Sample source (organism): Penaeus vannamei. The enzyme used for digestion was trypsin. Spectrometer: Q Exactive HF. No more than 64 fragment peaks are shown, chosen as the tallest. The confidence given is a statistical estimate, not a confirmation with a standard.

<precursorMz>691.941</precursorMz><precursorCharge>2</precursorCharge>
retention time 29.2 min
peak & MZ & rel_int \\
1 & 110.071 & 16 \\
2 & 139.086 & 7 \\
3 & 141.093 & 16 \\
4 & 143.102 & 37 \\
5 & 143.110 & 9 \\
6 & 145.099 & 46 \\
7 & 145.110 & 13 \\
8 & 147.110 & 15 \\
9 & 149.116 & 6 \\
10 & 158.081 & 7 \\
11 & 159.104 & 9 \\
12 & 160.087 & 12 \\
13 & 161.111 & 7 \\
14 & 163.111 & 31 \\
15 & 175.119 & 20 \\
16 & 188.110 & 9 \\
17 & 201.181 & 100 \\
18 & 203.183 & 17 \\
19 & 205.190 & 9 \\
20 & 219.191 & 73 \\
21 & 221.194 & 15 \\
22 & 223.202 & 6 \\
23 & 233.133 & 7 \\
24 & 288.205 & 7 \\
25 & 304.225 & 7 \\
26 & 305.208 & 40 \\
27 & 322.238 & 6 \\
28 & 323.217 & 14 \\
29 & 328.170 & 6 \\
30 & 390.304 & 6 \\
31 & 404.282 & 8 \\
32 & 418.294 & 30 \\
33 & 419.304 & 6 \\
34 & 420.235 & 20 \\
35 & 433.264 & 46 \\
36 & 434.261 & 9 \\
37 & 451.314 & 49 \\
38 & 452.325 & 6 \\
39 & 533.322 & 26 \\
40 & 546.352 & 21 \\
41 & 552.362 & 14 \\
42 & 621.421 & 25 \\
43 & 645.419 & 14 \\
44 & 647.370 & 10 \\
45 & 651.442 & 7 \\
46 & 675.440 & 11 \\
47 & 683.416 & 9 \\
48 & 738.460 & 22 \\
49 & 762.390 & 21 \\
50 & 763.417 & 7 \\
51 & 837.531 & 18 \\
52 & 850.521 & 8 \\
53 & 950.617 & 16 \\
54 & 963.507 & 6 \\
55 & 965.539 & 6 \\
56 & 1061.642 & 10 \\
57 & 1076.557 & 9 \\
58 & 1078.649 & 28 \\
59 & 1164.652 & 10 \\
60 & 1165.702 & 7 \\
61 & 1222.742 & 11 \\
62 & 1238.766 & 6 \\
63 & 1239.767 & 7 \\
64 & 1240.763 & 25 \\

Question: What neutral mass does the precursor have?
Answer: The calculation (m/z − 1.00728) × 2 returns 1381.867 Da.

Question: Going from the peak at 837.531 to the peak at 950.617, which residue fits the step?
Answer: A gap of 113.086 fits leucine or isoleucine (L/I), residue mass 113.084.

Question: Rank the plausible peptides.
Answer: (itraq8)-QLVSVTK(itraq8), 99%

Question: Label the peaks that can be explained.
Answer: 305.21 [whole tag]; 433.26 [b1]; 451.31 [y1]; 546.35 [b2]; 552.36 [y2]; 645.42 [b3]; 683.42 [precursor-NH3++]; 738.46 [y4]; 837.53 [y5]; 950.62 [y6]

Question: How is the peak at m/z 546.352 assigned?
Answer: Assignment for m/z 546.352: b2, i.e. the first 2 residues (QL), charge 1+.

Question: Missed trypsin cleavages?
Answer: None present.